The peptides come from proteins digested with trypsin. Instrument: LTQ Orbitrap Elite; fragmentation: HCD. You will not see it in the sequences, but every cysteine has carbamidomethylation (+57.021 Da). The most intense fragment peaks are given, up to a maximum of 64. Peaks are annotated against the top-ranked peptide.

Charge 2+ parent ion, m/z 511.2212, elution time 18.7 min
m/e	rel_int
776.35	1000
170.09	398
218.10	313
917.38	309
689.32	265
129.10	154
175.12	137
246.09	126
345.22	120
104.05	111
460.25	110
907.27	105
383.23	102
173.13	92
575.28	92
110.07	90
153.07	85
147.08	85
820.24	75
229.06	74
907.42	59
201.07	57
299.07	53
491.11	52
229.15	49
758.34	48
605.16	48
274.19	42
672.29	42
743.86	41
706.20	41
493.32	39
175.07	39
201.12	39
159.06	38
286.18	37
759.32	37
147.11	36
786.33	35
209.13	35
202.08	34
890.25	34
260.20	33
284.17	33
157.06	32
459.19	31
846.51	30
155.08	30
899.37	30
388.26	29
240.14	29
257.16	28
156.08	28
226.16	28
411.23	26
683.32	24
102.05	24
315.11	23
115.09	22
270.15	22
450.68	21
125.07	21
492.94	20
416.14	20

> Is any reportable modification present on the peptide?
No, nothing to report.

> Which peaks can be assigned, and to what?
{"175.12": "y1 +R", "274.19": "y2 +V", "345.22": "y3 +A", "460.25": "y4 +D", "575.28": "y5 +D", "689.32": "y6 +N", "776.35": "y7 +S", "246.09": "b2 +NM", "257.16": "y2-NH3", "672.29": "y6-NH3", "758.34": "y7-H2O", "759.32": "y7-NH3", "229.06": "b2-NH3", "315.11": "b3-H2O", "218.10": "a2", "202.08": "int. SN", "416.14": "int. NDDA", "104.05": "imm(M)"}

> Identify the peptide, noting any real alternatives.
NMSNDDAVR, firm

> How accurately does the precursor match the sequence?
Expected m/z 511.2220; deviation -1.6 ppm.

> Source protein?
Segment polarity protein dishevelled homolog DVL-3 (DVL3, Q92997), residues 309 to 317; number of other genes with the same peptide: 3.

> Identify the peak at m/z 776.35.
The ion y7 accounts for m/z 776.35: the last 7 residues (SNDDAVR), charge 1+.

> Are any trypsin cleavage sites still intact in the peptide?
No, none.